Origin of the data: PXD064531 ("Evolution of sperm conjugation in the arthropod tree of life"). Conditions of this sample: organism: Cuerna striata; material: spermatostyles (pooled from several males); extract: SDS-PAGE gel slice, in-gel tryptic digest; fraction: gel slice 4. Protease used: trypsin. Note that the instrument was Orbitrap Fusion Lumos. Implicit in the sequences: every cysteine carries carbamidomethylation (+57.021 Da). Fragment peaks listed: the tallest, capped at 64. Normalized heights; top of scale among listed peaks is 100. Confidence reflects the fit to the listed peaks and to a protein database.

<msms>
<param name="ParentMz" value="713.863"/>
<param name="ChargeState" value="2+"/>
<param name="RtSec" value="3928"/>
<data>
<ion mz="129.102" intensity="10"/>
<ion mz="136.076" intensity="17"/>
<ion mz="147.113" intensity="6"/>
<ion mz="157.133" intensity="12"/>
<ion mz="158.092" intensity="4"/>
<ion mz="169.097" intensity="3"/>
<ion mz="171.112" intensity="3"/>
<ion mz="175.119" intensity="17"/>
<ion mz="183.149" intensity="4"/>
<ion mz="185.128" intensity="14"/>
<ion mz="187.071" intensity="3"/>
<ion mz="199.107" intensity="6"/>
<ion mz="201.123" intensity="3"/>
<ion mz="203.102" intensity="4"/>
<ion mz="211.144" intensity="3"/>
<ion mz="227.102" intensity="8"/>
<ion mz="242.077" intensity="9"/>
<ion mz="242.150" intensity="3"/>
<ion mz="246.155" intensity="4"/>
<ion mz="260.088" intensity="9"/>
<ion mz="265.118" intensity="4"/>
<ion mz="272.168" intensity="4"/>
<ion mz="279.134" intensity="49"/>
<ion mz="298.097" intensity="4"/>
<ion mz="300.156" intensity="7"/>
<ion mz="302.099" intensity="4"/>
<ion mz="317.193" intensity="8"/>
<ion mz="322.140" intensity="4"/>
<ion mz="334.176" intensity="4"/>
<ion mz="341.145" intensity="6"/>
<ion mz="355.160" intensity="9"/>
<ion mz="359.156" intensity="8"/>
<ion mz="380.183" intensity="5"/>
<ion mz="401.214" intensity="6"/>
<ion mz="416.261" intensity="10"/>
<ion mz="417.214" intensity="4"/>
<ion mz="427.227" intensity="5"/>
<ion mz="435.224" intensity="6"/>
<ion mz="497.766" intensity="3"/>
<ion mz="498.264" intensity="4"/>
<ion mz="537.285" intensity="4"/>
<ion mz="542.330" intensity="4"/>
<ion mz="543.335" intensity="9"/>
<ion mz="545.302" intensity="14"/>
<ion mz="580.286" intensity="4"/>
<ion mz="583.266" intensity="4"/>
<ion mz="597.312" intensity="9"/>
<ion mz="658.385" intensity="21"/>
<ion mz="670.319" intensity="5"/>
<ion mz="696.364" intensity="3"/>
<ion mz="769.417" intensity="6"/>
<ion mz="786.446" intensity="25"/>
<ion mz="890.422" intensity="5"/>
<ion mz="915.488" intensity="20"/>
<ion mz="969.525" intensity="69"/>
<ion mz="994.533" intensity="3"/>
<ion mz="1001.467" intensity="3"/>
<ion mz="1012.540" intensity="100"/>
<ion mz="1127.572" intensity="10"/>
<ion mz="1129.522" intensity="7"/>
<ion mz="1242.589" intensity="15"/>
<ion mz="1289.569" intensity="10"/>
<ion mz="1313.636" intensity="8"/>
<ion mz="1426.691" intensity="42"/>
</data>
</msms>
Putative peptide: LADDPEQLEVAAR
Probability correct: 99%
Modifications: none; Explained intensity: 49%; Cleavages seen: 12 of 12; Protein: Uncharacterized protein (g.17579, A0A1B6FCB2)
Fragment matches:
mz,ion
157.133,a2
158.092,y1-17
171.112,int(VA)
175.119,y1
185.128,b2
187.071,int(AD)
199.107,int(PE-28)
227.102,int(PE)
242.150,int(QL)
246.155,y2
300.156,b3
302.099,int(ADD)
317.193,y3
355.160,int(PEQ)
416.261,y4
497.766,y9-18^2
498.264,y9-17^2
545.302,y5
658.385,y6
769.417,y7-17
786.446,y7
915.488,y8
994.533,y9-18
1012.540,y9
1127.572,y10
1242.589,y11
1313.636,y12